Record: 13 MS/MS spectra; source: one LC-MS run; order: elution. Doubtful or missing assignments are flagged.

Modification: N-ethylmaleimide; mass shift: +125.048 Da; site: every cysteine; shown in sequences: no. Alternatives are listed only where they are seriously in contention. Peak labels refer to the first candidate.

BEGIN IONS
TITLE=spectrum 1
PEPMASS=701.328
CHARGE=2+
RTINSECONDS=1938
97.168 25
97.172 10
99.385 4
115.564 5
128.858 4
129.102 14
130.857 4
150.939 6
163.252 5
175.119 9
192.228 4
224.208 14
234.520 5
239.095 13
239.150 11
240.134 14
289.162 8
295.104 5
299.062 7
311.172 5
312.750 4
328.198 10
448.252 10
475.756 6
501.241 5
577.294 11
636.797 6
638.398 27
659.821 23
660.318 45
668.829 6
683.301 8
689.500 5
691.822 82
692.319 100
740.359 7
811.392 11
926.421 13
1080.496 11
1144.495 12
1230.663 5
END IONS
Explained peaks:
  175.119 y1 +R
  448.252 y4 +TAT
  577.294 y5 +E
  740.359 y6 +Y
  811.392 y7 +A
  926.421 y8 +D
  1144.495 y10 +AM(+15.99)
  636.797 y11++ +K
  328.198 b3 +QKA
  1080.496 y10-CH4SO
  239.150 b2-H2O
  240.134 b2-NH3
  311.172 b3-NH3
  668.829 precursor-CH4SO++
  691.822 precursor-H2O++
  692.319 precursor-NH3++
Possible sequences:
1) QKAM(+15.99)DAYETATR as its M+1 isotope: 99%
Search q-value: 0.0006 | Residues the ladder does not order: T9-T11

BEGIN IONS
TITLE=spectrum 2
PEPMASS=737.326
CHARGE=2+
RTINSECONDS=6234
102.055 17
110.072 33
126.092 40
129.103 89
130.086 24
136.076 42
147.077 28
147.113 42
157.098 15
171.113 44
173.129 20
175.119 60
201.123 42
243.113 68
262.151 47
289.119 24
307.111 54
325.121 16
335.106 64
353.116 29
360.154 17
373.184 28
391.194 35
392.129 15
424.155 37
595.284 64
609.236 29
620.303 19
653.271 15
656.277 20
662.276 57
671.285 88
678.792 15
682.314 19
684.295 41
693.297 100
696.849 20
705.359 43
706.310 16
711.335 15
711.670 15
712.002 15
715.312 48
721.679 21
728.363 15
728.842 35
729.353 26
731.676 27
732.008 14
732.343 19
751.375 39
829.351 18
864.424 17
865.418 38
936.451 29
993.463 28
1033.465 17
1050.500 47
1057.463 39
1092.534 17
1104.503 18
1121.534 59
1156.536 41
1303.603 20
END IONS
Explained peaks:
  175.119 y1 +R
  262.151 y2 +S
  391.194 y3 +E
  595.284 y5 +GF
  751.375 y7 +GV
  865.418 y8 +N
  936.451 y9 +A
  1050.500 y10 +N
  1121.534 y11 +A
  353.116 b2 +(+42.01)-M(+15.99)Y
  424.155 b3 +A
  609.236 b5 +NA
  373.184 y3-H2O
  1033.465 y10-NH3
  1104.503 y11-NH3
  289.119 b2-CH4SO
  335.106 b2-H2O
  360.154 b3-CH4SO
  325.121 a2
  102.055 imm E
  136.076 imm Y
Possible sequences:
1) (+42.01)-M(+15.99)YANANGVGFESR: 80%
2) something else: 20%

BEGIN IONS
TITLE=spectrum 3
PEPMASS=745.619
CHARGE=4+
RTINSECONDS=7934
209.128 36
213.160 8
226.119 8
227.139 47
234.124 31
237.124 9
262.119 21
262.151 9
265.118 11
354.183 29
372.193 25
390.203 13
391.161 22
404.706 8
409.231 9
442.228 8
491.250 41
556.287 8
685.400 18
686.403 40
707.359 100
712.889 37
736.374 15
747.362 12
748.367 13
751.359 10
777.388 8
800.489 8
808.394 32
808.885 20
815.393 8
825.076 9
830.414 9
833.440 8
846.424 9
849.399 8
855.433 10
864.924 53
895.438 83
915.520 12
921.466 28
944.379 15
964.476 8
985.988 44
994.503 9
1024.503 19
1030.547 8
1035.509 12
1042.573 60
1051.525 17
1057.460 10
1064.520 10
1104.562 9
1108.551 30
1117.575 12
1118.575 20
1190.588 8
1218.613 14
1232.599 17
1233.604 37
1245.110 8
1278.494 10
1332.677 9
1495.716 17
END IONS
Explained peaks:
  409.231 y3 +PHR
  707.359 y6 +PNS
  354.183 y6++
  404.706 y7++ +T
  895.438 y8 +S
  994.503 y9 +V
  1051.525 y10 +G
  1108.551 y11 +G
  1024.503 y19++
  1245.110 y24++
  830.414 y24+++
  227.139 b2 +(+26.02)-VT
  390.203 b3 +Y
  491.250 b4 +T
  748.367 b14++
  209.128 b2-H2O
  372.193 b3-H2O
  815.393 b8-H2O
  846.424 b16-NH3++
  1233.604 b24-H2O++
  237.124 internal-TY-CO
  265.118 internal-TY
  442.228 internal-VEVN
Possible sequences:
1) (+26.02)-VTYTPTSGVPHTVEVNYGGVSTPNSPHR: 40%
2) something else: 60%

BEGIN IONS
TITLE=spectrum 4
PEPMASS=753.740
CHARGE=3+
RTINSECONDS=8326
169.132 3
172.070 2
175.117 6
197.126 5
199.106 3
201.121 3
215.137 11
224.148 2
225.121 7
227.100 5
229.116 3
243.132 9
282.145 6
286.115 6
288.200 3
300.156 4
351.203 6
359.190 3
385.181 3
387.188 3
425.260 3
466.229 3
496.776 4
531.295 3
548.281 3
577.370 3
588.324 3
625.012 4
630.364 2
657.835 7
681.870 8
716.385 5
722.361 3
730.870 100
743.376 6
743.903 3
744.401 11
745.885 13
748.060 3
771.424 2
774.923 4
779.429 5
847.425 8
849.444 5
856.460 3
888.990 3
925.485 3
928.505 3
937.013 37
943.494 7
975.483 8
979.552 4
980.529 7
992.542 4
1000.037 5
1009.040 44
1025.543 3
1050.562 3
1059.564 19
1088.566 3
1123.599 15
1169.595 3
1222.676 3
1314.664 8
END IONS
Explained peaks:
  351.203 y3 +FGK
  466.229 y4 +D
  992.542 y9
  496.776 y9++
  774.923 y14++
  937.013 y17++ +PNL
  980.529 y18++ +S
  1009.040 y19++ +G
  1059.564 y20++ +T
  243.132 b2 +(+42.01)-VT
  300.156 b3 +G
  387.188 b4 +S
  928.505 y17-NH3++
  1000.037 y19-H2O++
  1050.562 y20-H2O++
  225.121 b2-H2O
  282.145 b3-H2O
  215.137 a2
  359.190 a4
  748.060 precursor-NH3+++
Possible sequences:
1) (+42.01)-VTGSPNLATLRDPTTKVDFGK: 35%
2) something else: 65%

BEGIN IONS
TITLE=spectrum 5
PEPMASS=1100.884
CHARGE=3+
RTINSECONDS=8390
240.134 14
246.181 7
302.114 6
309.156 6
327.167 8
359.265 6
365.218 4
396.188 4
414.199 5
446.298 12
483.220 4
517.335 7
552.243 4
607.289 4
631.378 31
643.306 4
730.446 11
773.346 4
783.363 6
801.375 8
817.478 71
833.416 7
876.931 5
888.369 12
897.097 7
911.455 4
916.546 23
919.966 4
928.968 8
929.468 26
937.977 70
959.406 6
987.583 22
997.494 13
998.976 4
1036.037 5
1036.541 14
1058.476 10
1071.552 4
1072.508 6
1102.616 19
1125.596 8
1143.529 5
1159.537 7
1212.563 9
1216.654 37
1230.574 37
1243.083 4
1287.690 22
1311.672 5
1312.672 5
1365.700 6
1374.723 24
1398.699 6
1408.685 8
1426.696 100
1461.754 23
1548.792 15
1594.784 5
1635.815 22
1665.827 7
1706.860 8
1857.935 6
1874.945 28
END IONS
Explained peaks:
  246.181 y2 +VK
  359.265 y3 +I
  446.298 y4 +S
  517.335 y5 +A
  631.378 y6 +N
  730.446 y7 +V
  817.478 y8 +S
  916.546 y9 +V
  987.583 y10 +A
  1102.616 y11 +D
  1216.654 y12 +N
  1287.690 y13 +A
  1374.723 y14 +S
  1461.754 y15 +S
  1548.792 y16 +S
  1635.815 y17 +S
  1706.860 y18 +A
  1874.945 y20 +PA
  937.977 y20++
  1036.037 y22++ +PV
  1071.552 y23++ +A
  302.114 b2 +DW
  1072.508 b10
  1159.537 b11 +S
  1230.574 b12 +A
  1426.696 b14 +PV
  1594.784 b16 +PA
  1665.827 b17 +A
  833.416 b17++
  876.931 b18++ +S
  1857.935 y20-NH3
  928.968 y20-H2O++
  929.468 y20-NH3++
  1212.563 b12-H2O
  1408.685 b14-H2O
  1398.699 a14
  240.134 internal-PAA
  327.167 internal-PAAS
  365.218 internal-APVP
  414.199 internal-PAASS
Possible sequences:
1) DWK(+14.02)PGQTSASSAPVPAASSSSANDAVSVNASIVK: 65%
2) D(+14.02)WKPGQTSASSAPVPAASSSSANDAVSVNASIVK: 10%
3) something else: 25%

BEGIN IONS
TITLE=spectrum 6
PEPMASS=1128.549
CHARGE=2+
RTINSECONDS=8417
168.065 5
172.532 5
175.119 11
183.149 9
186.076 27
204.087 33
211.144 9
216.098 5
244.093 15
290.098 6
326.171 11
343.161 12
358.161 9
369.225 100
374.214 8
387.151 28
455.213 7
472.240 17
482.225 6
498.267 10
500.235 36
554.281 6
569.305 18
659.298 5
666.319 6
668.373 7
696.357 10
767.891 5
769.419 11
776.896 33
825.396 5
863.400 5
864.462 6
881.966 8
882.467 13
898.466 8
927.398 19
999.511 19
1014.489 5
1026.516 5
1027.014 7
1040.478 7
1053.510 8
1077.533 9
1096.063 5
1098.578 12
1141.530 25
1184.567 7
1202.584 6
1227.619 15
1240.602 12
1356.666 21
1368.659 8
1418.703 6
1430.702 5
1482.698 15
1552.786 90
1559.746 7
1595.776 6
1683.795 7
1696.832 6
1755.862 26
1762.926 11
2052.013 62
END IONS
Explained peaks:
  175.119 y1 +R
  374.214 y3 +AQ
  666.319 y5 +YE
  927.398 y7 +NM(+15.99)
  1040.478 y8 +I
  1141.530 y9 +T
  1240.602 y10 +V
  1368.659 y11 +Q
  1482.698 y12 +N
  1595.776 y13 +L
  1696.832 y14 +T
  244.093 b2 +NE
  343.161 b3 +V
  659.298 b6 +SQT
  1014.489 b9 +LNQ
  863.400 y7-CH4SO
  1077.533 y9-CH4SO
  1418.703 y12-CH4SO
  216.098 a2
Possible sequences:
1) NEVSQTLNQVTINM(+15.99)YEAQR as its M+2 isotope: 99%
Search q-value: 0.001 | Residues the ladder does not order: N1-E2, S4-Q5, N13-M14, Y15-E16, A17-Q18

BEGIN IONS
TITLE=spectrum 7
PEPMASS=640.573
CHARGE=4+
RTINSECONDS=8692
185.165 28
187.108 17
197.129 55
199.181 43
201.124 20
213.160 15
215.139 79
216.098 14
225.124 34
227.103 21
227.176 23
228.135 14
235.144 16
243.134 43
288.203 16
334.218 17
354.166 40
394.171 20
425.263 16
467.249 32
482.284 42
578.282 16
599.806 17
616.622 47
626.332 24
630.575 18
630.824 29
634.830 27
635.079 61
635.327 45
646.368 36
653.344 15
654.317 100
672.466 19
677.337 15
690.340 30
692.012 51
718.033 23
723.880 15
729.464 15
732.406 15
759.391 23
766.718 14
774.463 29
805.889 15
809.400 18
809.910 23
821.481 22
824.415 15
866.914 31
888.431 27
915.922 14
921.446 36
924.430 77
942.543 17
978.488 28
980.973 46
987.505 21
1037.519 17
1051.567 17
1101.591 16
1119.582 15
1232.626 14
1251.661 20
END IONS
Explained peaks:
  732.406 y6
  1232.626 y10
  809.400 y14++
  866.914 y15++ +D
  578.282 y15+++
  924.430 y16++ +D
  616.622 y16+++
  980.973 y17++ +L
  654.317 y17+++
  1037.519 y18++ +L
  692.012 y18+++
  243.134 b2 +EL
  915.922 y16-NH3++
  225.124 b2-H2O
  354.166 b3-H2O
  467.249 b4-H2O
  215.139 a2
Possible sequences:
1) ELELLLDDGDGRDEKQHFSLTK as its M+1 isotope: 90%
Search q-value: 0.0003 | Residues the ladder does not order: E1-L2, E3-L4, G9-R12, D13-Q16, H17-K22

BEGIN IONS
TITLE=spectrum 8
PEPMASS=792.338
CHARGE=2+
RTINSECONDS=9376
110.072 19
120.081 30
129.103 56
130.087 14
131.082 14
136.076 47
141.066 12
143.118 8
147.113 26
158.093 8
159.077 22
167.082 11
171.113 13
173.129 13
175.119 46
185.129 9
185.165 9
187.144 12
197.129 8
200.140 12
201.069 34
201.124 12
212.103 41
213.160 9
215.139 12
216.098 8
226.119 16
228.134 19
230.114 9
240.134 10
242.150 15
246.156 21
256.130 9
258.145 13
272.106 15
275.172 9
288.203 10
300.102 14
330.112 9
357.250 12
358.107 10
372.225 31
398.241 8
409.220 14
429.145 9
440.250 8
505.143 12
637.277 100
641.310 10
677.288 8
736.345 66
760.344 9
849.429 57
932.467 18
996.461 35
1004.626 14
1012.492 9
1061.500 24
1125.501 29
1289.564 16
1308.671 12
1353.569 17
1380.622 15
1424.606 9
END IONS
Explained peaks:
  175.119 y1 +R
  246.156 y2 +A
  409.220 y3 +Y
  637.277 y4 +C
  736.345 y5 +V
  849.429 y6 +L
  996.461 y7 +M(+15.99)
  1125.501 y8 +E
  1353.569 y9 +C
  677.288 y9++
  1424.606 y10 +A
  159.077 b2 +AS
  230.114 b3 +A
  158.093 y1-NH3
  932.467 y7-CH4SO
  1289.564 y9-CH4SO
  141.066 b2-H2O
  212.103 b3-H2O
  131.082 a2
  185.165 internal-LV-CO
  213.160 internal-LV
  272.106 internal-AC-CO
  300.102 internal-AC
  330.112 internal-CE-CO
  358.107 internal-CE
  429.145 internal-ACE
  505.143 internal-CEM(+15.99)
  136.076 imm Y
Possible sequences:
1) ASACEM(+15.99)LVCYAR as its M+1 isotope: 99%
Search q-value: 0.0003 | Residues the ladder does not order: A1-S2

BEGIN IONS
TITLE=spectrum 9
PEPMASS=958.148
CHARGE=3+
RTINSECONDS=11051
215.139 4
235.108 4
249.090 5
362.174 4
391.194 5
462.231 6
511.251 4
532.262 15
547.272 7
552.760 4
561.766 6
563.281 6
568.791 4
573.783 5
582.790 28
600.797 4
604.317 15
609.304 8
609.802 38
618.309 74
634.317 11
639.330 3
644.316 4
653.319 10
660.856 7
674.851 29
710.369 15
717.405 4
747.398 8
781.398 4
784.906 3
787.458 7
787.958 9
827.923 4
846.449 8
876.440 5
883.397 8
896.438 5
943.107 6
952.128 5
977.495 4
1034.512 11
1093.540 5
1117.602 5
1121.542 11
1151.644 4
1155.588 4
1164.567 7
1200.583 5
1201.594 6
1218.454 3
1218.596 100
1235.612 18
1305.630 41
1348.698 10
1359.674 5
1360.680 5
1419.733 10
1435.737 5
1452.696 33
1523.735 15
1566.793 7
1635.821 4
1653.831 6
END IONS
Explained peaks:
  391.194 y3 +SER
  462.231 y4 +A
  563.281 y5 +T
  634.317 y6 +A
  747.398 y7 +I
  876.440 y8 +E
  977.495 y9 +T
  1034.512 y10 +G
  1121.542 y11 +S
  1218.596 y12 +P
  609.802 y12++
  1305.630 y13 +S
  653.319 y13++
  1452.696 y14 +F
  1523.735 y15 +A
  249.090 b2 +TM(+15.99)
  362.174 b3 +I
  883.397 b8
  1093.540 b10 +PL
  547.272 b10++
  1164.567 b11 +A
  582.790 b11++
  1235.612 b12 +A
  618.309 b12++
  1348.698 b13 +L
  674.851 b13++
  1419.733 b14 +A
  710.369 b14++
  1566.793 b15 +F
  1653.831 b16 +S
  552.760 y11-NH3++
  1200.583 y12-H2O
  600.797 y12-H2O++
  644.316 y13-H2O++
  573.783 b11-H2O++
  609.304 b12-H2O++
  1635.821 b16-H2O
  952.128 precursor-NH3+++
  235.108 internal-FS
  1201.594 y12-H2O iso1
Possible sequences:
1) TM(+15.99)IPAHDTPLAALAFSPSGTEIATASER as its M+1 isotope: 99%
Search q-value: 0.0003 | Residues the ladder does not order: T1-M2, P4-T8, P9-L10, S26-R28

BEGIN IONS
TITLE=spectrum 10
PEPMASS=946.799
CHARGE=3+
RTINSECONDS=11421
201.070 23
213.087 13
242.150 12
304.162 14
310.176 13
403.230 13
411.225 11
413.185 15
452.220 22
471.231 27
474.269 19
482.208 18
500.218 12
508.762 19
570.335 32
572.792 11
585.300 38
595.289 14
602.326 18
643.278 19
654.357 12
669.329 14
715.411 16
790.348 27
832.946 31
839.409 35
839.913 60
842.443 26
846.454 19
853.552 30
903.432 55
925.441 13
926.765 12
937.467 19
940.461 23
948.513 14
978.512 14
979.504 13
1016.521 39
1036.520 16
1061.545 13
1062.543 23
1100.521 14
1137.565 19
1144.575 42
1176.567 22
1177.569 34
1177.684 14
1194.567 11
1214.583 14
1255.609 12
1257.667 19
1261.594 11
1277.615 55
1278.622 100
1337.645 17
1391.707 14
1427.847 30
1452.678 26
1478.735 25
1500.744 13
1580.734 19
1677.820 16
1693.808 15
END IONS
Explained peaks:
  310.176 y2 +YK
  411.225 y3 +T
  842.443 y7
  979.504 y8 +H
  1036.520 y9 +G
  1137.565 y10 +T
  1337.645 y12 +AE
  669.329 y12++
  1452.678 y13 +D
  1580.734 y14 +Q
  1693.808 y15 +L
  471.231 b4
  643.278 b6 +GD
  790.348 b7 +F
  903.432 b8 +L
  452.220 b8++
  1016.521 b9 +L
  508.762 b9++
  1144.575 b10 +Q
  572.792 b10++
  1257.667 b11 +L
  1500.744 b13 +QD
  1100.521 b20++
  1255.609 b23-H2O++
  940.461 precursor-H2O+++
Possible sequences:
1) RAQDGDFLLQLQDAETGHGFLNTYK as its M+1 isotope: 99%
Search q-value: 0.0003 | Residues the ladder does not order: R1-D4, G5-D6, A14-E15, G19-F20, L21-N22, Y24-K25

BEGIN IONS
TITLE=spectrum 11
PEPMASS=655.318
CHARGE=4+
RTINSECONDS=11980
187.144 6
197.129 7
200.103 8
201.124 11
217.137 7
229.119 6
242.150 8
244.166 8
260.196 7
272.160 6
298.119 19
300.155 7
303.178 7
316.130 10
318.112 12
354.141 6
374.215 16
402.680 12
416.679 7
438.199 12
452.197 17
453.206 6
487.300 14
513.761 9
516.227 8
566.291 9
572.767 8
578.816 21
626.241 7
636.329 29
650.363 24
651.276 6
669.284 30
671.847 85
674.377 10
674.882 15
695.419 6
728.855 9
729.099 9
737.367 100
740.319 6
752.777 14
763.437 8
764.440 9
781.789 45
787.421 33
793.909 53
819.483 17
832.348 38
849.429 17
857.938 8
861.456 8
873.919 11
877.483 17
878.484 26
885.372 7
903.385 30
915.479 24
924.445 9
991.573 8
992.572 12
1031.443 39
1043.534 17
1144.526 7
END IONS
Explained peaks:
  303.178 y2 +QR
  374.215 y3 +A
  487.300 y4 +L
  650.363 y5 +Y
  787.421 y6 +H
  915.479 y7 +Q
  1043.534 y8 +Q
  578.816 y9++ +L
  636.329 y10++ +D
  671.847 y11++ +A
  737.367 y12++ +M
  793.909 y13++ +L
  857.938 y14++ +Q
  354.141 b3 +SEH
  669.284 b6 +SLD
  832.348 b7 +Y
  416.679 b7++
  903.385 b8 +A
  452.197 b8++
  1031.443 b9 +Q
  516.227 b9++
  1144.526 b10 +L
  572.767 b10++
  513.761 y8-NH3++
  728.855 y12-NH3++
  849.429 y14-NH3++
  651.276 b6-H2O
  885.372 b8-H2O
  200.103 internal-AQ
  201.124 internal-SL
  229.119 internal-LD
  242.150 internal-QL
  300.155 internal-ADL
  318.112 internal-MAD
  453.206 internal-HSLD
Possible sequences:
1) SEHSLDYAQLMADLQQHYLAQR as its M+1 isotope: 99%
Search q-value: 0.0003 | Residues the ladder does not order: S1-H3, S4-D6, Q21-R22

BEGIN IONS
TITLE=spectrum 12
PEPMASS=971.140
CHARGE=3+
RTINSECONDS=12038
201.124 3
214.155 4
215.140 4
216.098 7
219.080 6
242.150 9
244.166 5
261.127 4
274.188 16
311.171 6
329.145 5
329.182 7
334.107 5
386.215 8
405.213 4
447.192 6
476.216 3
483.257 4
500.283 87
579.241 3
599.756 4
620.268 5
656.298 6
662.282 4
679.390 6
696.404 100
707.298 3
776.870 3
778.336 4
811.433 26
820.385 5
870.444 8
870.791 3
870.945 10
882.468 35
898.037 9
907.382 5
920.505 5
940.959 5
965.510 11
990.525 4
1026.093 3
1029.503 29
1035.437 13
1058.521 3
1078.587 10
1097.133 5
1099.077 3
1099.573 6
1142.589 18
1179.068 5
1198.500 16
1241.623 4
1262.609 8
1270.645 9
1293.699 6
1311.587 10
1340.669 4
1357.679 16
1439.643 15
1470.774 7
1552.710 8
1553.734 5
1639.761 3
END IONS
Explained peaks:
  274.188 y2 +VR
  500.283 y4 +PE
  696.404 y6 +PV
  811.433 y7 +D
  882.468 y8 +A
  1029.503 y9 +M(+15.99)
  1142.589 y10 +L
  1270.645 y11 +Q
  1357.679 y12 +S
  1470.774 y13 +L
  329.145 b4
  620.268 b6 +QY
  707.298 b7 +S
  778.336 b8 +A
  907.382 b9 +E
  1035.437 b10 +Q
  1198.500 b11 +Y
  1311.587 b12 +L
  1439.643 b13 +Q
  1639.761 b15 +LS
  483.257 y4-NH3
  965.510 y9-CH4SO
  1078.587 y10-CH4SO
  201.124 internal-LS
  214.155 internal-LQ-CO
  216.098 internal-SQ
  219.080 internal-M(+15.99)A
  242.150 internal-LQ
  261.127 internal-LM(+15.99)
  311.171 internal-QLS-H2O
  329.182 internal-QLS
  334.107 internal-M(+15.99)AD
  405.213 internal-QYL
  447.192 internal-LM(+15.99)AD
  476.216 internal-SQLM(+15.99)
Possible sequences:
1) GVGDQYSAEQYLQLSQLM(+15.99)ADPVPEVR as its M+2 isotope: 99%
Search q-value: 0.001 | Residues the ladder does not order: G1-D4, Q5-Y6, P21-V22, P23-E24, V25-R26

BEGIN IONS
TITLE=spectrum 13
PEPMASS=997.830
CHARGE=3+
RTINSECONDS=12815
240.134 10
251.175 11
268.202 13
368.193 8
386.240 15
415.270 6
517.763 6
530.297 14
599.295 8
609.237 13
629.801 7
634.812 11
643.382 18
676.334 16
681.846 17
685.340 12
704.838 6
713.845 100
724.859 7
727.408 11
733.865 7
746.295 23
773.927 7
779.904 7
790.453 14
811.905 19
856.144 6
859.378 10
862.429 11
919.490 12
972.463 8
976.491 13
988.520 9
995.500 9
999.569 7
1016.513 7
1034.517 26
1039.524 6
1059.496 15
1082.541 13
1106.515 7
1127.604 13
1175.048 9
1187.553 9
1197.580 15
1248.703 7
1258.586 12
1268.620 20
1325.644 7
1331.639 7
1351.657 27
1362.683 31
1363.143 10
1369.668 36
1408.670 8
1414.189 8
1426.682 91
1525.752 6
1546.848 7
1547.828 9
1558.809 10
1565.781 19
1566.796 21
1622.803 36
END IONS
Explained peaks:
  609.237 y4
  746.295 y5 +H
  859.378 y6 +L
  972.463 y7 +L
  1059.496 y8 +S
  1187.553 y9 +Q
  1258.586 y10 +A
  629.801 y10++
  1426.682 y12 +PA
  713.845 y12++
  1525.752 y13 +V
  1622.803 y14 +P
  811.905 y14++
  862.429 y15++ +T
  1175.048 y20++
  268.202 b2 +(+26.02)-LK
  415.270 b3 +F
  530.297 b4 +D
  643.382 b5 +I
  790.453 b6 +F
  919.490 b7 +E
  1034.517 b8 +D
  517.763 b8++
  1197.580 b9 +Y
  599.295 b9++
  1268.620 b10 +A
  634.812 b10++
  1369.668 b11 +T
  685.340 b11++
  733.865 b12++ +P
  1565.781 b13 +V
  995.500 y8-CH4SO
  1362.683 y12-CH4SO
  1408.670 y12-H2O
  681.846 y12-CH4SO++
  704.838 y12-H2O++
  1558.809 y14-CH4SO
  779.904 y14-CH4SO++
  251.175 b2-NH3
  1016.513 b8-H2O
  1351.657 b11-H2O
  676.334 b11-H2O++
  724.859 b12-H2O++
  1414.189 b24-H2O++
  976.491 precursor-CH4SO+++
  240.134 internal-PAA
  368.193 internal-PAAQ
  1566.796 b13 iso1
Possible sequences:
1) (+26.02)-LKFDIFEDYATPVPAAQSLLHSM(+15.99)CK: 75%
2) something else: 25%

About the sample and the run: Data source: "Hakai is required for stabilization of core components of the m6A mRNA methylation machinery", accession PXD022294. Source species: Drosophila melanogaster. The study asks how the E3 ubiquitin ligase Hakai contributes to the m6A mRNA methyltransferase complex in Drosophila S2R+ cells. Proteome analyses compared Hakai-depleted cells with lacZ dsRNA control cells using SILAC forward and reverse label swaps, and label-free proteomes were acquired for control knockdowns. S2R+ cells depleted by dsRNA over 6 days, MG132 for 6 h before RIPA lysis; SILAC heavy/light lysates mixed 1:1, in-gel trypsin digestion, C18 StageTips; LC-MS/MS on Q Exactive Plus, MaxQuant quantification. Recorded for this sample: strain: S2R+; material: cells; genotype: control knockdown (lacZ dsRNA). Proteins were proteolysed with trypsin. The instrument in this experiment was Q Exactive Plus; ions were fragmented by HCD.